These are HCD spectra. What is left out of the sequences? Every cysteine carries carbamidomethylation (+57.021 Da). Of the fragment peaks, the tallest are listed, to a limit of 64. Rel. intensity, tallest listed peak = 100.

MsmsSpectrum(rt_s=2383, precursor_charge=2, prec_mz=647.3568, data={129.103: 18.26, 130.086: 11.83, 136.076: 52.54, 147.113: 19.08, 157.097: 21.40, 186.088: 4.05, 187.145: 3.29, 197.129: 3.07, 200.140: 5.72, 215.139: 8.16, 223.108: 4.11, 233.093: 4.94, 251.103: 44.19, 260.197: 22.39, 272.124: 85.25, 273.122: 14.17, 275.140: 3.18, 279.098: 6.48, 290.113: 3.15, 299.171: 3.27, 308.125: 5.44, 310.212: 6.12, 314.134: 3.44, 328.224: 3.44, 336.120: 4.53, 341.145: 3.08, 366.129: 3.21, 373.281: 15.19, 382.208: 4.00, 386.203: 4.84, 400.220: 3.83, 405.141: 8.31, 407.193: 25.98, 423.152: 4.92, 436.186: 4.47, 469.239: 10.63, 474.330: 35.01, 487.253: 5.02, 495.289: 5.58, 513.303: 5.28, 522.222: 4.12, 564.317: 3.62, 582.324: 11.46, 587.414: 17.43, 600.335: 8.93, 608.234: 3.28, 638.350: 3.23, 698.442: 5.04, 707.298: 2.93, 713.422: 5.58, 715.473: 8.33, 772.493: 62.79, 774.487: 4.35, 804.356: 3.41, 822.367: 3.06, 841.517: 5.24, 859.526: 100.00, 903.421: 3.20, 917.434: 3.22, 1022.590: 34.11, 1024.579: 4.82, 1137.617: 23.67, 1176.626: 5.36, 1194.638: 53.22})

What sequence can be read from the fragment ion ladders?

At charge 2+, a precursor m/z of 647.3568 gives a neutral mass of 1292.699 Da.

From the C-terminus, the y series, with water plus one proton (19.018) as its origin:
y1 147.113: +128.095 = K
y2 260.197: +113.084 = L/I
y3 373.281: +113.084 = L/I
y4 474.330: +101.049 = T
y5 587.414: +113.084 = L/I
y6 715.473: +128.059 = Q
y7 772.493: +57.020 = G
y8 859.526: +87.033 = S
y9 1022.590: +163.064 = Y
y10 1137.617: +115.027 = D
y11 1194.638: +57.021 = G
How far from the last y ion to MH+? 99.07 = V

b ions in order from the N-terminus, measured from a proton (1.007):
b? 157.097: +156.090 = a gap that could be R, or G + V
b? 272.124: +115.027 = D
b? 522.222: +250.098 = a gap that could be S + Y
b? 707.298: +185.076 = a gap that could be A + N, or G + Q

Peptide match VGDYSGQITLLK; calc. mass 1292.698 Da. These steps cannot tell L from I.

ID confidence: almost certain
Interpreted peaks: 129.103 -> a2, 130.086 -> y1-NH3, 136.076 -> imm Y, 147.113 -> y1, 157.097 -> b2, 186.088 -> int. GQ, 187.145 -> int. IT-CO, 197.129 -> int. IT-H2O, 215.139 -> int. IT, 223.108 -> int. YS-CO, 233.093 -> int. YS-H2O, 251.103 -> int. YS, 260.197 -> y2, 272.124 -> b3, 273.122 -> int. SGQ, 279.098 -> int. DY, 290.113 -> int. YSG-H2O, 299.171 -> int. GQI, 308.125 -> int. YSG, 310.212 -> int. ITL-H2O, 328.224 -> int. ITL, 336.120 -> int. GDY, 366.129 -> int. DYS, 373.281 -> y3, 386.203 -> int. SGQI, 400.220 -> int. GQIT, 423.152 -> int. GDYS, 436.186 -> int. YSGQ, 474.330 -> y4, 522.222 -> b5, 587.414 -> y5, 638.350 -> precursor-H2O++, 698.442 -> y6-NH3, 707.298 -> b7, 715.473 -> y6, 772.493 -> y7, 841.517 -> y8-H2O, 859.526 -> y8, 903.421 -> b9-H2O, 1022.590 -> y9, 1137.617 -> y10, 1176.626 -> y11-H2O, 1194.638 -> y11